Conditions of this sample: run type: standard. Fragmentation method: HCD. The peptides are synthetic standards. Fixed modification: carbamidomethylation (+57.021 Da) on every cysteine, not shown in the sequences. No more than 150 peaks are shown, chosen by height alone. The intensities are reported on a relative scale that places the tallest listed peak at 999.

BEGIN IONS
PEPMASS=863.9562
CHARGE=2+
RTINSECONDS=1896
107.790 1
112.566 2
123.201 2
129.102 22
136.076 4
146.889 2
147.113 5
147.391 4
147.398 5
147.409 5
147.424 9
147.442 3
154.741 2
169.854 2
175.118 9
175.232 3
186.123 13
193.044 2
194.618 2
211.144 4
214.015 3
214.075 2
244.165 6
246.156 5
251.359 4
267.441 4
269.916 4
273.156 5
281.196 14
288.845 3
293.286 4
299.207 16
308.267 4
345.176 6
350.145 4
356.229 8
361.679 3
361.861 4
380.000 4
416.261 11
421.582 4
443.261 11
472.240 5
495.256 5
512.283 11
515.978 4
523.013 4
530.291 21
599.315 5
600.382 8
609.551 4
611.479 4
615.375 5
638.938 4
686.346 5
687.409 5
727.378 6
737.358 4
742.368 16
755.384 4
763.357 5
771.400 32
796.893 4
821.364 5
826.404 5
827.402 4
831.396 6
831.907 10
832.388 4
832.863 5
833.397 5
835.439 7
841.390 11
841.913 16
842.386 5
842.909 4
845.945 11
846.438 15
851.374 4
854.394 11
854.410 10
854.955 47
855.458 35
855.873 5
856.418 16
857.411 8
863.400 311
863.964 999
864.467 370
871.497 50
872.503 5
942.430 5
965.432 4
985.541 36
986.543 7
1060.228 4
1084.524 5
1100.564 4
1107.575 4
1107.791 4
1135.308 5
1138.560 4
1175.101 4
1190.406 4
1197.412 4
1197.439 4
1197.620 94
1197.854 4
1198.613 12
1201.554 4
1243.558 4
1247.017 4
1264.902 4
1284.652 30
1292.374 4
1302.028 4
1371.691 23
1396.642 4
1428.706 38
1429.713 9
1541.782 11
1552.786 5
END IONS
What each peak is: y1+ +R (175.118) | y2+ +A (246.156) | y4+ +GL (416.261) | y6+ +AL (600.382) | y7+ +S (687.409) | y9+ +PS (871.497) | y10+ +N (985.541) | y11+ +D (1100.564) | y12+ +P (1197.620) | y12++ (599.315) | y13+ +S (1284.652) | y14+ +S (1371.691) | y14++ (686.346) | y15+ +G (1428.706) | y16+ +L (1541.782) | y16++ (771.400) | y17++ +K (835.439) | b2+ +GK (186.123) | b3+ +L (299.207) | b4+ +G (356.229) | b5+ +S (443.261) | b6+ +S (530.291) | b8+ +PD (742.368) | b9+ +N (856.418) | b17+ (1552.786) | b3-H2O+ (281.196) | b6-H2O+ (512.283) | precursor-H2O++ (854.955) | int LGSS (345.176) | precursor-H2O++ isotope (855.458) | y9+ isotope (872.503) | y10+ isotope (986.543) | y12+ isotope (1198.613) | y15+ isotope (1429.713)
First choice: GKLGSSPDNPSSALGLAR - 0.99
Modified residues: none; Molecular formula: C72H123N23O26; Calculated mass: 1725.9010 Da; Precursor mass error: -1.8 ppm; Share of listed intensity explained: 23%; Bonds covered: 14 of 17; Observed mass: 1725.898 Da; Order not fixed by the main ion series: P10-S11, A13-L14, G15-L16